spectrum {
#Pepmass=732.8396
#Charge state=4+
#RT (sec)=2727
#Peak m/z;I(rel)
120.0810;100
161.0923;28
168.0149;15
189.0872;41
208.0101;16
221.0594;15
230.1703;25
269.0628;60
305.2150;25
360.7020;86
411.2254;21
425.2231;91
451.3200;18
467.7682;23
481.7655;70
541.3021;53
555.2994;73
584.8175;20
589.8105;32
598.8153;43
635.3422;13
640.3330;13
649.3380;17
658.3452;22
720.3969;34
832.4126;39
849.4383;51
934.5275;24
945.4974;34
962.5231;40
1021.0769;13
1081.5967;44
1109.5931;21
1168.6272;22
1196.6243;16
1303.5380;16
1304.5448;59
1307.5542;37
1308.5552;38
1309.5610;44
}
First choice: [TMTpro]-RGSDELFSTC[Methylthio]VTNGPFIMSSNSASA
Confidence in the match: 90%
Also possible: nothing close
Monoisotopic mass: 2927.3424 Da; Precursor error: -4.5 ppm; Share of listed intensity explained: 65%; Cleavages seen: 6 of 24; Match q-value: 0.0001; Species: Homo sapiens; Precursor neutral mass: 2927.329 Da; Peptide ends: one end was not made by the enzyme
Peak annotations:
  720.3969 b4
  360.7020 b4^2
  849.4383 b5
  425.2231 b5^2
  962.5231 b6
  481.7655 b6^2
  1109.5931 b7
  555.2994 b7^2
  1196.6243 b8
  598.8153 b8^2
  649.3380 b9^2
  832.4126 b5-NH3
  945.4974 b6-NH3
  589.8105 b8-H2O^2
  640.3330 b9-H2O^2
  934.5275 a6
  1081.5967 a7
  1168.6272 a8
  161.0923 int. ST-CO
  189.0872 int. ST
  120.0810 imm(F)
  305.2150 cleaved tag

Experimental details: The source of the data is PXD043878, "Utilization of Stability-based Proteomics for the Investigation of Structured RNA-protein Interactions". Taxonomy: Homo sapiens. Recorded for this sample: strain: LNCaP; material: nuclear lysate. Cleaved with trypsin. The spectra come from Orbitrap Exploris 480, and fragmentation was by HCD.